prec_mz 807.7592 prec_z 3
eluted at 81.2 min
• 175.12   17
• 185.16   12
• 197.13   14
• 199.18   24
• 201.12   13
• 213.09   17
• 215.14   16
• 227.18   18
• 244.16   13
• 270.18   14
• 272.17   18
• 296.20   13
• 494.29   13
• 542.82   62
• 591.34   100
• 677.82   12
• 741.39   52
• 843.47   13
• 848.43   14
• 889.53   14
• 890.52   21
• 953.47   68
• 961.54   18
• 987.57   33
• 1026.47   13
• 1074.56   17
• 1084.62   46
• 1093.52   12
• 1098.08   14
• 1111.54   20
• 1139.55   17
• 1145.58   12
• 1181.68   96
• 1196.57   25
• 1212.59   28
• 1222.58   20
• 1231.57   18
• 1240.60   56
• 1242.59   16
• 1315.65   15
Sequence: [+42.0106]-VREVSQPDWTPPPEVTLSLTK
Posterior probability: 0.25
Next best: none found
Observed mass: 2420.256 Da
What each peak is: y11^2 at 591.34; y11 at 1181.68; b8 at 953.47; y10^2 at 542.82; b10 at 1240.60; b6 at 741.39; y10 at 1084.62; y9 at 987.57; a10 at 1212.59; y8 at 890.52; b10-18 at 1222.58; int(PD) at 213.09; b9 at 1139.55; int(TL) at 215.14; int(TL-18) at 197.13; int(VT) at 201.12; y9^2 at 494.29

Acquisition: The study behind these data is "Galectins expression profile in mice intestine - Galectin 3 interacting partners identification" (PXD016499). The sample is from Mus musculus. Experimental condition: strain: C57BL/6; material: jejunum enterocytes. The enzyme used for digestion was trypsin. Fragmented using HCD.